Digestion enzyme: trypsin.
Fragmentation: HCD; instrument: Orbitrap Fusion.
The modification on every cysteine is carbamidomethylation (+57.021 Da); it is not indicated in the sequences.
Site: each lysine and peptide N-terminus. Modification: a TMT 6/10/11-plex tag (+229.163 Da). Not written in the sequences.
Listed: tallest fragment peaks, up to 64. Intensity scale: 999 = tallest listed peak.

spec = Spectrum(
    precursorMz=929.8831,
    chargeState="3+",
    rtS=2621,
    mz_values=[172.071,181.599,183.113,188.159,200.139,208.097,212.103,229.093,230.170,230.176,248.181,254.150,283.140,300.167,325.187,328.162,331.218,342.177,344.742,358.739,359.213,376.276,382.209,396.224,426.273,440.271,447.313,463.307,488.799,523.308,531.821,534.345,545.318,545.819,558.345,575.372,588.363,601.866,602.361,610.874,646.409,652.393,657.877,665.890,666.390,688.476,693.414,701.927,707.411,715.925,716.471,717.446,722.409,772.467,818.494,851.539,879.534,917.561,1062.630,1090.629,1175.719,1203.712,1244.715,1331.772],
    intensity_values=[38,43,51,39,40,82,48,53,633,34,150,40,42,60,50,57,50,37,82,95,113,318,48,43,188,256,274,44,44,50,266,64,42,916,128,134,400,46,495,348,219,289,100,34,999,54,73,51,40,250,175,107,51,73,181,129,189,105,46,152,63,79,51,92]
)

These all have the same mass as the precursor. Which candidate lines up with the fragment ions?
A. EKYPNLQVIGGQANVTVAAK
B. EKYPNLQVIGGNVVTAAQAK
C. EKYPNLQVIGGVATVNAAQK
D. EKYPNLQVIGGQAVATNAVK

B. Matched b and y ions: 17 for A, 22 for B, 18 for C and 16 for D.

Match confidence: high
Peak labels: {"172.071": "GN internal", "212.103": "PN internal", "229.093": "GGN internal", "230.170": "whole tag", "325.187": "PNL internal", "328.162": "GGNV internal", "331.218": "a1+", "342.177": "IGGN internal", "358.739": "b2++", "359.213": "b1+", "376.276": "y1+", "440.271": "b3++", "447.313": "y2+", "488.799": "b4++", "545.819": "b5++", "558.345": "y3-NH3+", "575.372": "y3+", "602.361": "b6++", "646.409": "y4+", "657.877": "b7-NH3++", "666.390": "b7++", "688.476": "a2+", "707.411": "b8-NH3++", "715.925": "b8++", "716.471": "b2+", "717.446": "y5+", "772.467": "b9++", "818.494": "y6+", "851.539": "a3+", "879.534": "b3+", "917.561": "y7+", "1062.630": "a5+", "1090.629": "b5+", "1175.719": "a6+", "1203.712": "b6+", "1244.715": "y11+", "1331.772": "b7+"}